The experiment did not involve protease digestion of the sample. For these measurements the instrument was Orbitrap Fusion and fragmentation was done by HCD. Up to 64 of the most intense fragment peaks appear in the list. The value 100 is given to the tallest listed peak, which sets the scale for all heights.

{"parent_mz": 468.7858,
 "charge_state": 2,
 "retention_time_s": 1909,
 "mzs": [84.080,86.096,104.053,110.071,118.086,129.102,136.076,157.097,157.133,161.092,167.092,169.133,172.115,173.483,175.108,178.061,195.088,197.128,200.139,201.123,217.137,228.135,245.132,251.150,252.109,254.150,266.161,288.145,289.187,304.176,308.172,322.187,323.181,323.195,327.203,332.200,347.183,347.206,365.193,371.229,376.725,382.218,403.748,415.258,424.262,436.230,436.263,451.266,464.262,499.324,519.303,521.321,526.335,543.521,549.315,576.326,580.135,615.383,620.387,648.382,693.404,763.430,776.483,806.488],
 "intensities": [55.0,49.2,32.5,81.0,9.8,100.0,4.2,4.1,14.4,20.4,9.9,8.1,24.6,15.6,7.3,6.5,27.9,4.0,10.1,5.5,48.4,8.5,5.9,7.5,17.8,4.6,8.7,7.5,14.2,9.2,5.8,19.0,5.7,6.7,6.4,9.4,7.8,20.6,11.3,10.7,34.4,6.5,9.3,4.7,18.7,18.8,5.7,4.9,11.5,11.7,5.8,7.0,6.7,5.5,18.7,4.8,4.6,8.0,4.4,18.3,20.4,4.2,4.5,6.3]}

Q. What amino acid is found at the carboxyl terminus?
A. A = alanine.

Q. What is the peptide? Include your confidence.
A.
1. ALHNLVKAA	high

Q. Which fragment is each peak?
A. 84.08: immonium K-NH3 | 86.10: immonium L/I | 110.07: immonium H | 157.13: a_2 | 161.09: y_2 | 289.19: y_3 | 304.18: b_3-H2O | 322.19: b_3 | 327.20: int NLV | 365.19: int LHN | 371.23: y_4-NH3 | 376.73: y_7 2+ | 415.26: b_8-H2O 2+ | 424.26: b_8 2+ | 436.23: b_4 | 464.26: int HNLV | 521.32: a_5 | 549.32: b_5 | 615.38: y_6 | 620.39: a_6 | 648.38: b_6 | 776.48: b_7
Likely also present: MLGHKPVGV (2+, m/z 469.27): 118.09: y_1 | 175.11: y_2 | 245.13: b_2 | 499.32: y_5 | 693.40: y_7 | 763.43: b_7 | 806.49: y_8